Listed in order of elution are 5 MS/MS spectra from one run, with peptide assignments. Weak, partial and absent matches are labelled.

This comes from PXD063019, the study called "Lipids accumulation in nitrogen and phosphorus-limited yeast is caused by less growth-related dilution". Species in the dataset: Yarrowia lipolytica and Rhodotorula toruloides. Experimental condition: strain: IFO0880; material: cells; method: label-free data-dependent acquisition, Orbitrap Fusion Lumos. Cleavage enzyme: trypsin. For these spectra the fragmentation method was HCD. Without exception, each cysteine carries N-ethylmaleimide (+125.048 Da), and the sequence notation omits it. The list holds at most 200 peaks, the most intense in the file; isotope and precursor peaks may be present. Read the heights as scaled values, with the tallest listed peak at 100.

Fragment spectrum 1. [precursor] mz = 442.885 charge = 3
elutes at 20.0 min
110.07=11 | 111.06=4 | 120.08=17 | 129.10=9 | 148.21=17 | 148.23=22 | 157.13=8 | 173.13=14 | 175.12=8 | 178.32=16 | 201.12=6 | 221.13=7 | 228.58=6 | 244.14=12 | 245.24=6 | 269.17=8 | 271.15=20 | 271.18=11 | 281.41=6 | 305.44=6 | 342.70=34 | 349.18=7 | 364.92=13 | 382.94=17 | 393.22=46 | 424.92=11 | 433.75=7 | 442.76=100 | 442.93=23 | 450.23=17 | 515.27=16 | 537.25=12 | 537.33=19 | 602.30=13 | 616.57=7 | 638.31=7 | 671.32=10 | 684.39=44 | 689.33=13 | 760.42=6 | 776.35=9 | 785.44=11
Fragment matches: 120.08 (imm. F), 175.12 (y(1)), 244.14 (y(2)-H2O), 271.15 (b(2)), 349.18 (y(3)), 450.23 (y(4)), 515.27 (b(4)), 537.25 (y(5)), 602.30 (b(5)), 638.31 (y(6)), 671.32 (b(6)-H2O), 689.33 (b(6))
Plausible peptides:
1. RNPFSSTSTSSR - 98%
Protein: Mitochondrial Rho GTPase 1 (FGENESH: predicted gene_14.14, A0A0K3CNN4)

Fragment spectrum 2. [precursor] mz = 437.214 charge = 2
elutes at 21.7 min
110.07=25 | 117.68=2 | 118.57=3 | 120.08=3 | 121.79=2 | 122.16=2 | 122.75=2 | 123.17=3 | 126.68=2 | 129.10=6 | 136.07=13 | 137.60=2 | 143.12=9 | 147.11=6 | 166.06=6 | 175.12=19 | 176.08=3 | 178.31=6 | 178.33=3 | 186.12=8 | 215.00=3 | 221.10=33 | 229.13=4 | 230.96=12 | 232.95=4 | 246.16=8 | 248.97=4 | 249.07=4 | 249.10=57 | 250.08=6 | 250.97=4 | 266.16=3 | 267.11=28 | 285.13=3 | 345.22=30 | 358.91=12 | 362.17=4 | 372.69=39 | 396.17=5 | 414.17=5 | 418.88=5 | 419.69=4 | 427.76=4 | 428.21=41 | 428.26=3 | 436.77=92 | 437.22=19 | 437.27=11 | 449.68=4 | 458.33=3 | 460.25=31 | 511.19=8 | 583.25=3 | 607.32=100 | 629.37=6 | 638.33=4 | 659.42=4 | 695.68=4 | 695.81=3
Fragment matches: 110.07 (imm. H), 120.08 (imm. F), 175.12 (y(1)), 229.13 (y(2)-NH3), 246.16 (y(2)), 249.10 (b(2)-H2O), 267.11 (b(2)), 285.13 (internal-HF), 345.22 (y(3)), 362.17 (internal-FDV), 372.69 (y(6)++), 414.17 (b(3)), 428.21 (precursor-H2O++), 437.22 (precursor++), 460.25 (y(4)), 511.19 (b(4)-H2O), 607.32 (y(5))
Plausible peptides:
1. EHFDVAR - 98%

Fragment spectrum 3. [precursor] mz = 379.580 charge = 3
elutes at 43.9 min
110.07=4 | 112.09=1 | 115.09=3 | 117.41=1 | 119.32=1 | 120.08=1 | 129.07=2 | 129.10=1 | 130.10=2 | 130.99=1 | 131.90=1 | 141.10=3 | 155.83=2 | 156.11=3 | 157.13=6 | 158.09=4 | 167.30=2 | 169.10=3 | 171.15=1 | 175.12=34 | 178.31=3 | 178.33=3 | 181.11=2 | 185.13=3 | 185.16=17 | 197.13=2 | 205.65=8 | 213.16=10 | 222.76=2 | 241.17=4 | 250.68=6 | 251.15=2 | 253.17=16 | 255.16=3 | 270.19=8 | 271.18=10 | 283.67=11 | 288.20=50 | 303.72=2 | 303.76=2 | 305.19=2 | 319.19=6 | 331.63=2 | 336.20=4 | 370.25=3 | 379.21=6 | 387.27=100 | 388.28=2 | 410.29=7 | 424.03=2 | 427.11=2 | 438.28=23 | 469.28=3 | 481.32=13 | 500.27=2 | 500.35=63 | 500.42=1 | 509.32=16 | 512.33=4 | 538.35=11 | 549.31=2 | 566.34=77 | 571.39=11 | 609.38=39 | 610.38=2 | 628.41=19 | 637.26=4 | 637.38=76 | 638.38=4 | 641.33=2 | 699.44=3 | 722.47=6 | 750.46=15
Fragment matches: 112.09 (imm. R-NH3), 141.10 (internal-PA-CO), 157.13 (internal-AL-CO), 158.09 (y(1)-NH3), 169.10 (internal-PA), 175.12 (y(1)), 185.13 (internal-AL), 185.16 (internal-LV-CO), 213.16 (internal-LV), 250.68 (y(4)++), 270.19 (y(2)-H2O), 271.18 (y(2)-NH3), 283.67 (b(5)++), 288.20 (y(2)), 319.19 (b(6)++), 370.25 (y(3)-NH3), 387.27 (y(3)), 388.28 (y(3) iso1), 469.28 (b(4)), 500.35 (y(4)), 538.35 (a(5)), 549.31 (b(5)-NH3), 566.34 (b(5)), 571.39 (y(5)), 609.38 (a(6)), 610.38 (a(6) iso1), 637.38 (b(6)), 638.38 (b(6) iso1), 722.47 (a(7)), 750.46 (b(7))
Plausible peptides:
1. RKSPPALVLR - 75%
2. another sequence or form - 25%

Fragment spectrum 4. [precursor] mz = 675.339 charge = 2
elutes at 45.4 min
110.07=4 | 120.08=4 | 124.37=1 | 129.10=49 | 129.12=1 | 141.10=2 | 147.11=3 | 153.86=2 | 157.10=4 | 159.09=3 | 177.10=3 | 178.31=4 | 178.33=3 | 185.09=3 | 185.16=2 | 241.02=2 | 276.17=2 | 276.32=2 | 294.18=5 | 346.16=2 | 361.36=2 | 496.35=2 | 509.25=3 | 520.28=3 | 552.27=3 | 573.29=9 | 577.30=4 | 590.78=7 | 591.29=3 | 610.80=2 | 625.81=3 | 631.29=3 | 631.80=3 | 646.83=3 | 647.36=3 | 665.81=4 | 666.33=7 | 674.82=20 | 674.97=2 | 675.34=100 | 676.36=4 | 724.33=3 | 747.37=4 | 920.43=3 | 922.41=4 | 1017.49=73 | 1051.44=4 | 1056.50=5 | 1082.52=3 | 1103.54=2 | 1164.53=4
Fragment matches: 120.08 (imm. F), 129.10 (y(1)-H2O), 147.11 (y(1)), 157.10 (internal-VG), 177.10 (a(2)), 276.17 (y(2)-H2O), 294.18 (y(2)), 509.25 (y(9)++), 520.28 (y(4)), 573.29 (y(10)++), 577.30 (y(5)), 646.83 (y(11)++), 666.33 (precursor-H2O++), 675.34 (precursor++), 920.43 (y(8)), 1017.49 (y(9)), 1056.50 (b(10))
Plausible peptides:
1. GFKPEDVGPEFK - 99%

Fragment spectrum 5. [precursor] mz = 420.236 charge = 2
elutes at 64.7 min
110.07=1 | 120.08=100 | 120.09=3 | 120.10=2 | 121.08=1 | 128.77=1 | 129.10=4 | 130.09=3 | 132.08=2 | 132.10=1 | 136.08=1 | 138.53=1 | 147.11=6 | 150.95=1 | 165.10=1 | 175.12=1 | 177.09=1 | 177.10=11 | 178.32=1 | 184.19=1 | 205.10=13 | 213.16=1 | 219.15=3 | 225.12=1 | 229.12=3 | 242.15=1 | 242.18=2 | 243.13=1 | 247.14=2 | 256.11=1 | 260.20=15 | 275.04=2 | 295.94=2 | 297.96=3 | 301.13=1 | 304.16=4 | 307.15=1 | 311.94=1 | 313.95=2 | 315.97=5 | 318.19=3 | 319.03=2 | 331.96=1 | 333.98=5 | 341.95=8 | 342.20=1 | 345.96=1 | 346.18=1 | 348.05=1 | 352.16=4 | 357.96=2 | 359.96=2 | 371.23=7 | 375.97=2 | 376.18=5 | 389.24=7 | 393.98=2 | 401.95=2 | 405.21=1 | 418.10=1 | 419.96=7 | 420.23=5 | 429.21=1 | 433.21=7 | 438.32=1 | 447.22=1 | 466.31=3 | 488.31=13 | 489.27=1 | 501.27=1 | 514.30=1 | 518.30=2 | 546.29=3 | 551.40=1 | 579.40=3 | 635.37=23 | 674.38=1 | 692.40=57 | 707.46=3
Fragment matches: 120.08 (imm. F), 121.08 (imm. F iso1), 129.10 (y(1)-H2O), 130.09 (y(1)-NH3), 147.11 (y(1)), 177.10 (internal-GF-CO), 205.10 (internal-GF), 219.15 (a(2)), 229.12 (internal-VE), 242.18 (y(2)-H2O), 247.14 (b(2)), 260.20 (y(2)), 376.18 (b(3)), 405.21 (a(4)), 420.23 (precursor++), 433.21 (b(4)), 447.22 (internal-EGFI), 674.38 (y(6)-H2O), 692.40 (y(6))
Plausible peptides:
1. FVEGFIK - 70%
2. another sequence or form - 30%